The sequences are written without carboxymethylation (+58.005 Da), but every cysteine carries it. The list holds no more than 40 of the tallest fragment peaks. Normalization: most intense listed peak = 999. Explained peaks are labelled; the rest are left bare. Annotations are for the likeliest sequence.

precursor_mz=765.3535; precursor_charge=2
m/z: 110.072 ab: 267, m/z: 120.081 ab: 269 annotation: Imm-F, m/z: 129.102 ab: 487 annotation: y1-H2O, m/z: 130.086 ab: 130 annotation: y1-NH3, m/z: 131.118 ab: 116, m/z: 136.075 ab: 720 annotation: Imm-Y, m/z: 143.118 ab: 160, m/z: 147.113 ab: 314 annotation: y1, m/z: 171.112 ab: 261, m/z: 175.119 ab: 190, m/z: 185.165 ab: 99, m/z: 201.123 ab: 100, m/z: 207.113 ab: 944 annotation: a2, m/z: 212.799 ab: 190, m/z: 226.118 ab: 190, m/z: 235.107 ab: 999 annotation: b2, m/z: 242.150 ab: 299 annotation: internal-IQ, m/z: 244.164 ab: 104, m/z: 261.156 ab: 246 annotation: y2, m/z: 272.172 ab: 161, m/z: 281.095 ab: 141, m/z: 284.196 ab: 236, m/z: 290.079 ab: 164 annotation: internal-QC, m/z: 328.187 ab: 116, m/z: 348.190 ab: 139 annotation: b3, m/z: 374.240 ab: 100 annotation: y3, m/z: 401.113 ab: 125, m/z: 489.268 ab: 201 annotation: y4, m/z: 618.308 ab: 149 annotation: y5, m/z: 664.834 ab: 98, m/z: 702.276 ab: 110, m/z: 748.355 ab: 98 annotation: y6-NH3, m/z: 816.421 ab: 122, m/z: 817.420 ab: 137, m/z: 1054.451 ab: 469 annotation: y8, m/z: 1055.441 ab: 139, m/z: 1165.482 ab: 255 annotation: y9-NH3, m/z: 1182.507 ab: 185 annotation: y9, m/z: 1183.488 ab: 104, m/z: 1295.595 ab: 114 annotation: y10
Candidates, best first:
1) AYIQCQFEDLNK	secure
Formula: C67H100N16O23S
Monoisotopic mass: 1528.6868 Da
Precursor mass error: +3.7 ppm
Cleavages seen: 8 of 11
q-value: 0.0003
Measured neutral mass: 1528.692 Da

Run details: Species in the dataset: Callithrix jacchus and Mus musculus. Protein digestion was performed with trypsin. MS instrument: Q Exactive HF-X | fragmentation: HCD.